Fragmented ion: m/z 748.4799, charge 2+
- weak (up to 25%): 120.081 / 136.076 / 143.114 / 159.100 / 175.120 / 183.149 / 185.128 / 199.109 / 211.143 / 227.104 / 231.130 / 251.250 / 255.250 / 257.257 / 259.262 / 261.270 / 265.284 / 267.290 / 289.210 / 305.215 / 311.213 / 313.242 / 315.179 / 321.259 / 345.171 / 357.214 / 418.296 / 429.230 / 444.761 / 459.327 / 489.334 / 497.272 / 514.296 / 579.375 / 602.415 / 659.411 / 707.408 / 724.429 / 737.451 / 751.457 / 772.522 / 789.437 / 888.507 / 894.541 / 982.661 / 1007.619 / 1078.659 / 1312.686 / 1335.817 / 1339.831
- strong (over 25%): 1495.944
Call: (+304.21)-LALGIPLPELR
Certainty: 0.90
Modifications: a TMTpro tag on the N-terminus | Monoisotopic mass: 1494.9458 Da | Precursor error: -0.4 ppm | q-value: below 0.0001 | Residues whose order the peaks leave open: G4-I5, P6-L7, P8-L10
Fragment assignments: y1 = 175.120 | whole tag = 305.215 | b1 = 418.296 | b2 = 489.334 | y4-NH3 = 497.272 | y4 = 514.296 | b3 = 602.415 | y6-NH3 = 707.408 | y6 = 724.429 | b5 = 772.522 | y8 = 894.541 | b7 = 982.661 | y9 = 1007.619 | y10 = 1078.659 | prec = 1495.944

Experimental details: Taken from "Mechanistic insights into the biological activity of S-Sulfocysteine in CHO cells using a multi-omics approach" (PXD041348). Taxon: Cricetulus griseus. Cleaved with trypsin. Instrument | timsTOF Pro.